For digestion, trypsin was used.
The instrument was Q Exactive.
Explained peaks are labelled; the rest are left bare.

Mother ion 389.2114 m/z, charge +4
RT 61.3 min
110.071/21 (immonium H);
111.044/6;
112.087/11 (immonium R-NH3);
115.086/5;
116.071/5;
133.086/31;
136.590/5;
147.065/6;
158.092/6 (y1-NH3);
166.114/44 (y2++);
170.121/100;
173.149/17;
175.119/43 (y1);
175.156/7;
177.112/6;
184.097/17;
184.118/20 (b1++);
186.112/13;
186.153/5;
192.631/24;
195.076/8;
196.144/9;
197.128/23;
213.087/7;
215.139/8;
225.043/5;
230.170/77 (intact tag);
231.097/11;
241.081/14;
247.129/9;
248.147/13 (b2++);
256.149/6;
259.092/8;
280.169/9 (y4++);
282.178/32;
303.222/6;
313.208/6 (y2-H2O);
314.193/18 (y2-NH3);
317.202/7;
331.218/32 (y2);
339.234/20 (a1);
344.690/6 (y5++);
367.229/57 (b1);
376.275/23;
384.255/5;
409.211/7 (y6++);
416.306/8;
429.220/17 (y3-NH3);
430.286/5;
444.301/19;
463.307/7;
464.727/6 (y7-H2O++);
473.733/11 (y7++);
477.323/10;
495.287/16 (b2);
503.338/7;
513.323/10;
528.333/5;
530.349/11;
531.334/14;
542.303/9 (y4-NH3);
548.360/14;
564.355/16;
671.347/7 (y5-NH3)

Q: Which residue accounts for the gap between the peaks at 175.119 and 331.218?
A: A gap of 156.099 fits arginine (R), residue mass 156.101.

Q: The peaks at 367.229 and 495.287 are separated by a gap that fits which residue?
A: Peak-to-peak difference 128.058; matches glutamine (Q), residue mass 128.059.

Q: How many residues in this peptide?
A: The peptide has 10 residues.

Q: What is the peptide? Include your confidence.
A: (tmt)-HQIEEELDRR
ID confidence: 0.99

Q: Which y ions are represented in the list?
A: y1, y2, y4, y5, y6 and y7.

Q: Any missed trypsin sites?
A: 1 (after R9).

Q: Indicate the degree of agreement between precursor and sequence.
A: The calculated m/z is 389.2113, so the error is +0.3 ppm.